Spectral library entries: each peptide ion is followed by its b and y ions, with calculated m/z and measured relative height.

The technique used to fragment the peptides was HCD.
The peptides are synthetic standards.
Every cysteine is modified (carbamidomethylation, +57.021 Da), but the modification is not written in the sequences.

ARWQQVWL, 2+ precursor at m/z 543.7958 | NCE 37
peak_mz 132.102; int 40; label y1
peak_mz 228.146; int 13; label b2
peak_mz 271.645; int 7; label b4 2+
peak_mz 318.181; int 18; label y2
peak_mz 335.675; int 5; label b5 2+
peak_mz 414.225; int 15; label b3
peak_mz 478.248; int 11; label b7 2+
peak_mz 542.283; int 35; label b4
peak_mz 670.342; int 100; label b5
peak_mz 769.410; int 66; label b6

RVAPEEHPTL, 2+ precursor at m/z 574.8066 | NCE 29
peak_mz 233.150; int 12; label y2
peak_mz 327.214; int 5; label b3
peak_mz 330.202; int 100; label y3
peak_mz 410.209; int 44; label b7 2+
peak_mz 458.735; int 10; label b8 2+
peak_mz 467.261; int 4; label y4
peak_mz 509.259; int 38; label b9 2+
peak_mz 553.309; int 14; label b5
peak_mz 596.304; int 4; label y5
peak_mz 682.352; int 29; label b6
peak_mz 819.411; int 87; label b7
peak_mz 822.399; int 2; label y7

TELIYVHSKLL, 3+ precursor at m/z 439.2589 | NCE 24
peak_mz 132.102; int 9; label y1
peak_mz 231.098; int 58; label b2
peak_mz 245.186; int 8; label y2
peak_mz 299.190; int 6; label y5 2+
peak_mz 344.182; int 6; label b3
peak_mz 348.724; int 4; label y6 2+
peak_mz 373.281; int 2; label y3
peak_mz 430.255; int 36; label y7 2+
peak_mz 457.266; int 2; label b4
peak_mz 460.313; int 7; label y4
peak_mz 486.797; int 35; label y8 2+
peak_mz 543.340; int 100; label y9 2+
peak_mz 592.837; int 1; label b10 2+
peak_mz 597.372; int 19; label y5
peak_mz 607.861; int 16; label y10 2+
peak_mz 696.440; int 9; label y6
peak_mz 859.504; int 22; label y7
peak_mz 972.588; int 3; label y8

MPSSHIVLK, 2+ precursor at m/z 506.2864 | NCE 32
peak_mz 147.113; int 17; label y1
peak_mz 229.101; int 5; label b2
peak_mz 260.197; int 14; label y2
peak_mz 305.208; int 1; label y5 2+
peak_mz 316.133; int 3; label b3
peak_mz 327.157; int 2; label b6 2+
peak_mz 348.724; int 2; label y6 2+
peak_mz 359.265; int 6; label y3
peak_mz 376.692; int 2; label b7 2+
peak_mz 392.240; int 5; label y7 2+
peak_mz 440.766; int 100; label y8 2+
peak_mz 472.349; int 5; label y4
peak_mz 540.224; int 4; label b5
peak_mz 609.408; int 5; label y5
peak_mz 653.308; int 6; label b6
peak_mz 696.440; int 12; label y6
peak_mz 752.376; int 7; label b7
peak_mz 783.472; int 34; label y7
peak_mz 865.460; int 3; label b8
peak_mz 880.525; int 47; label y8

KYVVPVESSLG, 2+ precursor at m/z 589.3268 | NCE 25
peak_mz 189.123; int 27; label y2
peak_mz 276.155; int 4; label y3
peak_mz 292.166; int 2; label b2
peak_mz 294.181; int 3; label b5 2+
peak_mz 343.715; int 4; label b6 2+
peak_mz 363.187; int 5; label y4
peak_mz 391.234; int 12; label b3
peak_mz 408.237; int 32; label b7 2+
peak_mz 451.753; int 5; label b8 2+
peak_mz 490.302; int 100; label b4
peak_mz 492.230; int 4; label y5
peak_mz 495.269; int 5; label b9 2+
peak_mz 551.811; int 3; label b10 2+
peak_mz 587.355; int 3; label b5
peak_mz 591.298; int 1; label y6
peak_mz 686.424; int 17; label b6
peak_mz 688.351; int 59; label y7
peak_mz 787.420; int 6; label y8
peak_mz 815.466; int 14; label b7
peak_mz 902.498; int 8; label b8
peak_mz 989.530; int 42; label b9

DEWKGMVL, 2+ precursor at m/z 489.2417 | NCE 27
peak_mz 132.102; int 100; label y1
peak_mz 231.170; int 19; label y2
peak_mz 245.077; int 28; label b2
peak_mz 431.156; int 7; label b3
peak_mz 547.327; int 15; label y5
peak_mz 616.273; int 15; label b5
peak_mz 733.407; int 54; label y6
peak_mz 747.313; int 75; label b6
peak_mz 846.381; int 40; label b7

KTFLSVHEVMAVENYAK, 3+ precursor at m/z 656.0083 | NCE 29
peak_mz 147.113; int 33; label y1
peak_mz 218.150; int 16; label y2
peak_mz 230.150; int 11; label b2
peak_mz 381.213; int 7; label y3
peak_mz 407.235; int 38; label b7 2+
peak_mz 471.756; int 100; label b8 2+
peak_mz 495.256; int 17; label y4
peak_mz 521.290; int 54; label b9 2+
peak_mz 586.810; int 16; label b10 2+
peak_mz 622.329; int 30; label b11 2+
peak_mz 624.299; int 32; label y5
peak_mz 645.811; int 30; label y11 2+
peak_mz 671.863; int 8; label b12 2+
peak_mz 676.403; int 21; label b6
peak_mz 695.345; int 8; label y12 2+
peak_mz 723.367; int 33; label y6
peak_mz 736.384; int 18; label b13 2+
peak_mz 738.861; int 14; label y13 2+
peak_mz 793.406; int 14; label b14 2+
peak_mz 794.404; int 53; label y7
peak_mz 795.403; int 43; label y14 2+
peak_mz 868.937; int 57; label y15 2+
peak_mz 874.937; int 9; label b15 2+
peak_mz 910.456; int 22; label b16 2+
peak_mz 919.461; int 76; label y16 2+
peak_mz 925.445; int 76; label y8
peak_mz 942.504; int 7; label b8
peak_mz 1024.513; int 46; label y9
peak_mz 1041.573; int 8; label b9
peak_mz 1153.556; int 30; label y10
peak_mz 1290.615; int 14; label y11
peak_mz 1389.683; int 5; label y12

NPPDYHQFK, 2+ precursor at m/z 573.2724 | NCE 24
peak_mz 147.113; int 3; label y1
peak_mz 212.103; int 18; label b2
peak_mz 294.181; int 3; label y2
peak_mz 309.156; int 2; label b3
peak_mz 422.240; int 2; label y3
peak_mz 424.183; int 1; label b4
peak_mz 467.725; int 37; label y7 2+
peak_mz 516.251; int 100; label y8 2+
peak_mz 559.299; int 3; label y4
peak_mz 722.362; int 4; label y5
peak_mz 724.305; int 2; label b6
peak_mz 837.389; int 5; label y6
peak_mz 852.363; int 2; label b7
peak_mz 934.442; int 62; label y7
peak_mz 999.432; int 2; label b8
peak_mz 1031.495; int 2; label y8

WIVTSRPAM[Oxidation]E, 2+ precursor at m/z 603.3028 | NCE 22
peak_mz 148.060; int 2; label y1
peak_mz 295.096; int 3; label y2
peak_mz 300.171; int 71; label b2
peak_mz 399.239; int 17; label b3
peak_mz 453.721; int 4; label y8 2+
peak_mz 463.186; int 13; label y4
peak_mz 500.287; int 4; label b4
peak_mz 529.776; int 5; label b9 2+
peak_mz 587.319; int 1; label b5
peak_mz 619.287; int 5; label y5
peak_mz 706.319; int 11; label y6
peak_mz 743.420; int 9; label b6
peak_mz 807.367; int 40; label y7
peak_mz 906.435; int 100; label y8
peak_mz 911.510; int 1; label b8
peak_mz 1019.519; int 6; label y9